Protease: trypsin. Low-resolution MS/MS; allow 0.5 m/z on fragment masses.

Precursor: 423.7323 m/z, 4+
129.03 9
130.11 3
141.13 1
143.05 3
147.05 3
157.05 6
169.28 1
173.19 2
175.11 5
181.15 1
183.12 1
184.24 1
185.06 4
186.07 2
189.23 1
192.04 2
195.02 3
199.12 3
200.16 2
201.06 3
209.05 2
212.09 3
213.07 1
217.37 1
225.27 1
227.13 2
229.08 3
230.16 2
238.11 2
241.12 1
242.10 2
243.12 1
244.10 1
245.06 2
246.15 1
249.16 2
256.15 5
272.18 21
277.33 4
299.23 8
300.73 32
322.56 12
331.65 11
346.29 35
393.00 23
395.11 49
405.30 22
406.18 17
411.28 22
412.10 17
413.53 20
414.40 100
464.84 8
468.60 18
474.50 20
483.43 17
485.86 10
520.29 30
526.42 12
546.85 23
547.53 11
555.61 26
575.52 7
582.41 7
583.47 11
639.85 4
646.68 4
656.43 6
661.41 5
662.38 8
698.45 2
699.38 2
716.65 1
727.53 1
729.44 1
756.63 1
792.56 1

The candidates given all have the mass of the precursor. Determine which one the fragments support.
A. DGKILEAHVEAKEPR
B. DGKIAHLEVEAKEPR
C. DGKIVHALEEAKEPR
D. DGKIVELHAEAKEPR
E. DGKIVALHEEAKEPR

Choose A, DGKILEAHVEAKEPR. Looking at matched b and y ions, we get 21 for A, 17 for B, 18 for C, 15 for D and 15 for E.

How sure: 0.99
Peak assignments: 414.40 b4 or y7++, 346.29 y9+++, 300.73 y5++, 546.85 b10++, 272.18 y2, 474.50 b13+++ or y8-H2O++, 483.43 y8++, 526.42 y14+++, 583.47 y10++, 464.84 y12+++, 157.05 y1-H2O, 656.43 b6, 175.11 y1, 639.85 y11++